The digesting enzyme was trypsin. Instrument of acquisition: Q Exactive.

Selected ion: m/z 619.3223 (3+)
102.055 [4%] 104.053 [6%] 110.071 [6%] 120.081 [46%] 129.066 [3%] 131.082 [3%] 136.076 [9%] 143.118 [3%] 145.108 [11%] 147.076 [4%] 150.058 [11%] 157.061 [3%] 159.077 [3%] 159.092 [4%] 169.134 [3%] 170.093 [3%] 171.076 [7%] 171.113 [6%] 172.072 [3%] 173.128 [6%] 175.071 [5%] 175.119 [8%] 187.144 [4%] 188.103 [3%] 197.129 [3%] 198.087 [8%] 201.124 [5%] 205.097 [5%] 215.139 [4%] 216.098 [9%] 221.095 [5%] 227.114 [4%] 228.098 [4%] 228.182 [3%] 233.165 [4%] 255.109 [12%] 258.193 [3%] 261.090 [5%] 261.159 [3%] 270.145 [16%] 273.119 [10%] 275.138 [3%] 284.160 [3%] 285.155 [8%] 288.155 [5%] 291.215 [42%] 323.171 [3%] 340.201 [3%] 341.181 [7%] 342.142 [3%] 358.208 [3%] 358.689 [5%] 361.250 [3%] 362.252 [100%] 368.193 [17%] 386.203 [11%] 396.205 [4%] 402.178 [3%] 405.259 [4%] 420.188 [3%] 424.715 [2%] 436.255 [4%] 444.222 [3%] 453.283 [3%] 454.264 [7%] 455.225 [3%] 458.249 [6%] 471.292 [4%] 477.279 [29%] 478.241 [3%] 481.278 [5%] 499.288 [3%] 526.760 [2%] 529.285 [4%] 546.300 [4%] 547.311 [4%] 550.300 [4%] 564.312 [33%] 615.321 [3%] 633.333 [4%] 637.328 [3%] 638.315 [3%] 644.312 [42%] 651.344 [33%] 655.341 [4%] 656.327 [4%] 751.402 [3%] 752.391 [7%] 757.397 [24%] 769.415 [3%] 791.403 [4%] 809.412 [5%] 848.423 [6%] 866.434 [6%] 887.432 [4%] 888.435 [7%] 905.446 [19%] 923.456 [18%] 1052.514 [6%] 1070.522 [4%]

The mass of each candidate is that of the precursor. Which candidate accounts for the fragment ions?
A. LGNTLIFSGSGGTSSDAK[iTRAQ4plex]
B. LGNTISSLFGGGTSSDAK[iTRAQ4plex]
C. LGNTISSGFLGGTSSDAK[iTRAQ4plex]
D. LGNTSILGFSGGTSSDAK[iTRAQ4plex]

(B)
Matched b and y fragment ions: 12 for A, 14 for B, 12 for C and 11 for D.

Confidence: very high
Annotation: {"y2": 362.252, "immonium F": 120.081, "y1": 291.215, "y4": 564.312, "y5": 651.344, "y3": 477.279, "y9-H2O": 905.446, "y9": 923.456, "b4-H2O": 368.193, "int. ISS-H2O": 270.145, "int. GNT-H2O": 255.109, "b4": 386.203, "intact tag": 145.108, "int. GNT": 273.119, "int. NT": 216.098, "int. NT-H2O": 198.087, "b3": 285.155, "y6": 752.391, "y10-H2O": 1052.514, "y8": 866.434, "y8-H2O": 848.423, "b2": 171.113, "int. IS-CO": 173.128, "y7": 809.412, "int. ISS": 288.155, "b5-H2O": 481.278, "int. FG": 205.097, "int. IS": 201.124, "int. SS": 175.071, "int. TI-CO": 187.144, "y5-H2O": 633.333, "a5": 471.292, "b7-H2O": 655.341, "int. LF-CO": 233.165, "int. SS-CO": 147.076, "y10": 1070.522, "y4-H2O": 546.300, "y7-H2O": 791.403, "b7-NH3": 656.327, "int. TI": 215.139, "y7-H2O^2": 396.205, "a4": 358.208, "int. GN": 172.072, "int. GT-CO": 131.082, "int. SS-H2O": 157.061, "int. NT-CO": 188.103, "int. LF": 261.159, "int. TI-H2O": 197.129, "int. GT": 159.077, "b5": 499.288, "b8-NH3": 769.415, "a2": 143.118, "y10-H2O^2": 526.760, "y8-H2O^2": 424.715}